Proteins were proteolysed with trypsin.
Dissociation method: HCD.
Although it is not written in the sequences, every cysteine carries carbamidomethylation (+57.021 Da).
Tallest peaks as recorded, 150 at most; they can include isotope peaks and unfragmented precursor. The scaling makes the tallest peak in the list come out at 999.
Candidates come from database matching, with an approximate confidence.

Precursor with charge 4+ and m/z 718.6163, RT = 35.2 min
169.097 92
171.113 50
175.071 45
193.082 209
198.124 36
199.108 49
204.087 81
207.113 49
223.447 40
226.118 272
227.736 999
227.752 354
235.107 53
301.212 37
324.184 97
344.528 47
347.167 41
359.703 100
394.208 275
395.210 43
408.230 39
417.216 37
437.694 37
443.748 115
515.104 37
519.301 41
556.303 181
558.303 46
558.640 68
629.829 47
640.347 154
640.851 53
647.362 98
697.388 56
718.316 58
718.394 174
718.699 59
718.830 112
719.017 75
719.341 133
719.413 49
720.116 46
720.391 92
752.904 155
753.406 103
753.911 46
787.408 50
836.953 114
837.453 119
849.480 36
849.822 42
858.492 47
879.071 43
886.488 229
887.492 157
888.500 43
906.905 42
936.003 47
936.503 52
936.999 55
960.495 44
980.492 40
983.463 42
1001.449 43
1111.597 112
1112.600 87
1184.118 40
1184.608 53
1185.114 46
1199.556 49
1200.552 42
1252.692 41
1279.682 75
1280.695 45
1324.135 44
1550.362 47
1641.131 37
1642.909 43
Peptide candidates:
* RPPPAQAPAPQPAPQPAPTPSVGSSFFSS [0.90]
Calculated monoisotopic mass: 2870.4351 Da; Precursor error: +0.3 ppm; Bonds covered: 11 of 28; Peptide ends: one end was not made by the enzyme; Order taken from the database: R1-A5, P10-Q11, P12-A13, P14-Q15, P16-A17, P18-T19, P20-F27
Identified fragments: y2-H2O+ (175.07); y2+ (193.08); b6++ (324.18); b7++ (359.70); internal PPAQ (394.21); internal PPAQ isotope (395.21); b8++ (408.23); b9++ (443.75); b5+ (519.30); b11++ (556.30); b13++ (640.35); b13++ isotope (640.85); b6+ (647.36); b15++ (752.90); b15++ isotope (753.41); b15++ 2nd isotope (753.91); b17++ (836.95); b17++ isotope (837.45); a9+ (858.49); b9+ (886.49); b9+ isotope (887.49); b9+ 2nd isotope (888.50); b19++ (936.00); b19++ isotope (936.50); b19++ 2nd isotope (937.00); y10+ (1001.45); b11+ (1111.60); b11+ isotope (1112.60); b25-H2O++ (1184.12); y12+ (1199.56); y12+ isotope (1200.55); b13+ (1279.68); b13+ isotope (1280.70)